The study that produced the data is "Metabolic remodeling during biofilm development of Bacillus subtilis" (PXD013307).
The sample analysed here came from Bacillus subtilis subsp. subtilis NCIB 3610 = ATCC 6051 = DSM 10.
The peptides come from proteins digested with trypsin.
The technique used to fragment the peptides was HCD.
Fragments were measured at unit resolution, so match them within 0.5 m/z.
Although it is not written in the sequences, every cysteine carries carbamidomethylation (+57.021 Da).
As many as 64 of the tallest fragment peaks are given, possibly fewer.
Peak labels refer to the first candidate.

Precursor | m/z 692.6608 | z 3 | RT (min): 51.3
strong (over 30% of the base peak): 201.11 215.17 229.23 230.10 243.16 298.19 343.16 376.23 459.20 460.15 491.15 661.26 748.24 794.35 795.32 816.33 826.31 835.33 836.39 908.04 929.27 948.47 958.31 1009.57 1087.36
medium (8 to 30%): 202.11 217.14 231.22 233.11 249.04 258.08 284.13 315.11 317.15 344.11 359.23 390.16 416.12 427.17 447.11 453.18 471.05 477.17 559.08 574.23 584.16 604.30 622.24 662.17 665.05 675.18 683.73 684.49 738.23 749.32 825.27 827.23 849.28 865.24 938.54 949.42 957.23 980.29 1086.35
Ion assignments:
y_8	835.33
y_14(2+)	794.35
y_7	748.24
y_6	661.26
y_8 M+1	836.39
y_9	948.47
y_3	376.23
y_4	491.15
y_9 M+1	949.42
b_6-H2O	584.16
y_7 M+1	749.32
b_5-H2O	471.05
y_5	604.30
y_6 M+1	662.17
b_12(2+)	665.05
b_8-NH3	849.28
a_6	574.23
y_13(2+)	738.23
Call: EGSNTIYTMMISSGLDQTK (99%)
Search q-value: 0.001
From protein: Putative L,D-transpeptidase YciB (yciB, C0SP99)
Location: 83-101
Taxon: Bacillus subtilis
Residues the ladder does not order: E1-T5, Y7-M10, Q17-K19